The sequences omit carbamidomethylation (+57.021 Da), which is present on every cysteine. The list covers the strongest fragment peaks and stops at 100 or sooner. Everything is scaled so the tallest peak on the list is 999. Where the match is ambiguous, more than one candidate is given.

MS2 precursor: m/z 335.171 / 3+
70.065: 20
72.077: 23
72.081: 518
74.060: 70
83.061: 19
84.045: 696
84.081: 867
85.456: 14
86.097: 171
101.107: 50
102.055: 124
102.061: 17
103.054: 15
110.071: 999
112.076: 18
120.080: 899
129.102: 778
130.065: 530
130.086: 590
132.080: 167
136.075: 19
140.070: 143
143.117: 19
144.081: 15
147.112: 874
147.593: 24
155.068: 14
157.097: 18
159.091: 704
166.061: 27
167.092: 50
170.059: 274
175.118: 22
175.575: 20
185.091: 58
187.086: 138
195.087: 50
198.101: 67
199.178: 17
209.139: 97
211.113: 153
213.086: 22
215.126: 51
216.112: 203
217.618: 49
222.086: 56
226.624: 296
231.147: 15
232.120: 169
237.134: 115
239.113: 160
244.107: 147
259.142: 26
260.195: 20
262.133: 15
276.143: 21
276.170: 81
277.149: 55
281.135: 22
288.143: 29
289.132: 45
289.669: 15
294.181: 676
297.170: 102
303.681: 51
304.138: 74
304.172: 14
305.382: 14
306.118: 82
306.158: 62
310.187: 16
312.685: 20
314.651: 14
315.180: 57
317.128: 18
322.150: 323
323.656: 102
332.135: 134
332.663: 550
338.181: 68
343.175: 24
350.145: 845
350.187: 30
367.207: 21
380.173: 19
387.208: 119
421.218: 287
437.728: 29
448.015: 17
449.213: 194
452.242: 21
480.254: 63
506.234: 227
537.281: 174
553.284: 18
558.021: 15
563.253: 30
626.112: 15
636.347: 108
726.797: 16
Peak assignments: 147.112 [y1+ +K] | 74.060 [y1++] | 294.181 [y2+ +F] | 147.593 [y2++] | 480.254 [y3+ +W] | 537.281 [y4+ +G] | 636.347 [y5+ +V] | 387.208 [y6++ +H] | 437.728 [y7++ +T] | 129.102 [y1-H2O+] | 130.086 [y1-NH3+] | 276.170 [y2-H2O+] | 232.120 [y3-NH3++] | 213.086 [b2-H2O+] | 350.145 [b3-H2O+] | 175.575 [b3-H2O++] | 449.213 [b4-H2O+] | 506.234 [b5-H2O+] | 102.055 [a1+] | 157.097 [VG internal] | 209.139 [HV-CO internal] | 216.112 [GW-CO internal] | 237.134 [HV internal] | 239.113 [TH internal] | 244.107 [GW internal] | 338.181 [THV internal] | 343.175 [VGW internal] | 72.081 [imm(V)] | 84.045 [imm(E-H2O)] | 84.081 [imm(K-NH3)] | 101.107 [imm(K)] | 110.071 [imm(H)] | 120.080 [imm(F)] | 159.091 [imm(W)]
Matches:
  ETHVGWFK - almost certain, 99%
PTMs: none; Formula: C48H66N12O12; Monoisotopic mass: 1002.4923 Da; Matched intensity: 69%; Species: Mytilus edulis; Measured neutral mass: 1002.491 Da

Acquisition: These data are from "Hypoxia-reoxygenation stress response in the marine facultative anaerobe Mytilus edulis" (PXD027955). Sample organism: Mytilus edulis. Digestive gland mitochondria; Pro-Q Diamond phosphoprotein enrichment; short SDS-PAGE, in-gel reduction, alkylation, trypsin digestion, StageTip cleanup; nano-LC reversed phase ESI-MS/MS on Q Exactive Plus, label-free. Sample details: material: digestive gland mitochondria; extract: phosphoprotein enrichment; treatment: normoxic control. The sample was digested using trypsin.